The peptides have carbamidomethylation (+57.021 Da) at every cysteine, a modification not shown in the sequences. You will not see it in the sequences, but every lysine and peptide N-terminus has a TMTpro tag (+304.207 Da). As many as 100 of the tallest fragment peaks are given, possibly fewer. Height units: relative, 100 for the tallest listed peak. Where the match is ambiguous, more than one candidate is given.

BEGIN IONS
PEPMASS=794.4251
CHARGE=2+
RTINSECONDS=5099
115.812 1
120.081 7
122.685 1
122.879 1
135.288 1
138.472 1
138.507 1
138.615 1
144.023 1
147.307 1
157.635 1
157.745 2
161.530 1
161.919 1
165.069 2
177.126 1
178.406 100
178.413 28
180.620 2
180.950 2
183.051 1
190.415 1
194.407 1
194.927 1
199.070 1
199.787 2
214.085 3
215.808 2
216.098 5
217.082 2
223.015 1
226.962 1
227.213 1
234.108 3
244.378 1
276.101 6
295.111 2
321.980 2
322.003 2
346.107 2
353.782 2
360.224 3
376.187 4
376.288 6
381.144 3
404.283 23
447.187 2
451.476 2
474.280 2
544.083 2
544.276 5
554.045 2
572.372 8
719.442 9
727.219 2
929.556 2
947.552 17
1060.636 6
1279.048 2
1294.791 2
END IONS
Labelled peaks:
* 234.108 = y2 +QS
* 381.144 = y3 +M(ox)
* 404.283 = b1 +V
* 572.372 = b3 +PA
* 719.442 = b4 +F
* 947.552 = b6 +LD
* 1060.636 = b7 +L
* 216.098 = y2-H2O
* 217.082 = y2-NH3
* 376.288 = a1
* 376.187 = int FLD
* 544.276 = int PAFLD
* 120.081 = imm. F
Plausible peptides:
1) VPAFLDLFM(ox)QS [0.99]
Chemical formula: C68[13C]7H115N13[15N]2O20S
Error: +1.1 ppm
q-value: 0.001
Protein's organism: Homo sapiens
Observed mass: 1586.836 Da
Peptide ends: one end was not made by the enzyme
Residues whose order the peaks leave open: P2-A3, L5-D6, Q10-S11

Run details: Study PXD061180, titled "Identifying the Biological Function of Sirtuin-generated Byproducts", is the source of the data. Origin (species): Homo sapiens. Conditions of this sample: strain: HCT116; material: cell lysate; extract: soluble fraction after 48-58 °C heat gradient; multiplexed treatments: water control, O-acetyl-ADP-ribose, ADP-ribose, nicotinamide, NAD, AMP (1 mM each). Protease used: trypsin. Spectra were recorded on Orbitrap Fusion Lumos using HCD fragmentation.